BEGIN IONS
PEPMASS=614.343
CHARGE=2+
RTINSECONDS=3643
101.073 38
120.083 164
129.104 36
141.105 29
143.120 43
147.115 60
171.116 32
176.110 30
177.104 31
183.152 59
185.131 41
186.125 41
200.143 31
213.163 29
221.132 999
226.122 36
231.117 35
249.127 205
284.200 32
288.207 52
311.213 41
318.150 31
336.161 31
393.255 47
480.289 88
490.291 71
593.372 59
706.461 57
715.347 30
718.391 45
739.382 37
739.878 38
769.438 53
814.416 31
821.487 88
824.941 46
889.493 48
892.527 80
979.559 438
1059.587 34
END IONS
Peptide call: TFSADLLSFVK
Confidence in the match: near certain
Formula: C58H90N12O17 | Bond coverage: 8 of 10 | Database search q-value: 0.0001 | Residues whose order the peaks leave open: T1-F2, F9-V10
Marked peaks: a2 at 221.132, y9 at 979.559, b2 at 249.127, Imm-F at 120.083, y7 at 821.487, y4 at 480.289, y8 at 892.527, y1 at 147.115, y5 at 593.372, y6 at 706.461, y3 at 393.255, y1-H2O at 129.104, b2-H2O at 231.117, b3 at 336.161, b3-H2O at 318.150

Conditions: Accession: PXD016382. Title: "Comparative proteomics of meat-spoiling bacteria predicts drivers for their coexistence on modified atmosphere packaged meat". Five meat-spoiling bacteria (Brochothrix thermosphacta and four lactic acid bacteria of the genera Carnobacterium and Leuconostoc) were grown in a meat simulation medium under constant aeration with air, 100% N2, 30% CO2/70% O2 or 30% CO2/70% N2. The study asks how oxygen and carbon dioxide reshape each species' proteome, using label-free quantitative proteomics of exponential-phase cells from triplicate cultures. Sample details: material: bacterial cells; medium: meat simulation medium; time: exponential growth phase. The digesting enzyme was trypsin. MS instrument: Q Exactive HF-X | fragmentation: HCD.